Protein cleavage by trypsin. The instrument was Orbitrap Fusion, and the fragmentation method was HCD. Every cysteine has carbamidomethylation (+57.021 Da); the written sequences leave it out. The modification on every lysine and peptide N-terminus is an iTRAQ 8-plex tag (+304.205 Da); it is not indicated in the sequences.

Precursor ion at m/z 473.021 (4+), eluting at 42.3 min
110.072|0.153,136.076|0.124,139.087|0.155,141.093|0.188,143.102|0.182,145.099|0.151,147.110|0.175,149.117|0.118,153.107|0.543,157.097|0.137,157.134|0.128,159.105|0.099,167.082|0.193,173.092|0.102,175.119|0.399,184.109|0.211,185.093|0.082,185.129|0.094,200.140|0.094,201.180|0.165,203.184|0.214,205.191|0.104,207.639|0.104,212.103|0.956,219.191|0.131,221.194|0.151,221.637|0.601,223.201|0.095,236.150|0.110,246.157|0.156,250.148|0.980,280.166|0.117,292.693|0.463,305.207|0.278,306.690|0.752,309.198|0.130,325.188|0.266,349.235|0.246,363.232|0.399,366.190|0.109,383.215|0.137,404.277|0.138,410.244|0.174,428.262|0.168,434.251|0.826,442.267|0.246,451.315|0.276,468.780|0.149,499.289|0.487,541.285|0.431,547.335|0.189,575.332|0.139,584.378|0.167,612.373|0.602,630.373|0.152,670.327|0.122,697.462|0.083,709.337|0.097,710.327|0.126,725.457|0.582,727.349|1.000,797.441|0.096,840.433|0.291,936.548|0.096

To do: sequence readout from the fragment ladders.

The precursor, m/z 473.021 with charge state 4+, has neutral mass 1888.055 Da.

In the y series, reading runs from the C-terminus and begins at water plus a proton (19.018):
y1 175.119: +156.101 = R
y2 246.157: +71.038 = A
y3 383.215: +137.058 = H
y5 541.285: +158.070 = a gap (could be A + S, or G + T, in either order)
y6 670.327: +129.042 = E
y7 727.349: +57.022 = G
y8 840.433: +113.084 = L/I
From: last y ion; to: whole peptide (MH+); difference: 1048.63 = an unread stretch

With a proton (1.007) as the starting point, the b ladder from the N-terminus reads:
b1 442.267: +441.260 = H with the terminal +304.21
b2 499.289: +57.022 = G
b3 612.373: +113.084 = L/I
b4 725.457: +113.084 = L/I
b6 936.548: +211.091 = a gap (could be N + P, in either order)

Between the cleavages of b 936.548 and y 840.433, by the precursor mass: 113.09 = L/I

Combined: HGLL{211.091}LLGE{158.070}HAR. These steps give only the mass of each gap. Any L could be I.

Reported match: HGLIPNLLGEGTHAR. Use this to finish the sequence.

Gap 211.091 -> PN (211.096)
Gap 158.070 -> GT (158.069)
The peptide's calculated mass is 1888.059 Da.

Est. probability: 0.99
Peak identities: 110.072 (H immonium); 175.119 (y_1); 184.109 (int(PN-CO)); 212.103 (int(PN)); 221.637 (b_1²⁺); 246.157 (y_2); 250.148 (b_2²⁺); 306.690 (b_3²⁺); 325.188 (int(IPN)); 363.232 (b_4²⁺); 366.190 (y_3-NH3); 383.215 (y_3); 442.267 (b_1); 468.780 (b_6²⁺); 499.289 (b_2); 541.285 (y_5); 584.378 (a_3); 612.373 (b_3); 670.327 (y_6); 697.462 (a_4); 709.337 (y_7-H2O); 710.327 (y_7-NH3); 725.457 (b_4); 727.349 (y_7); 840.433 (y_8); 936.548 (b_6)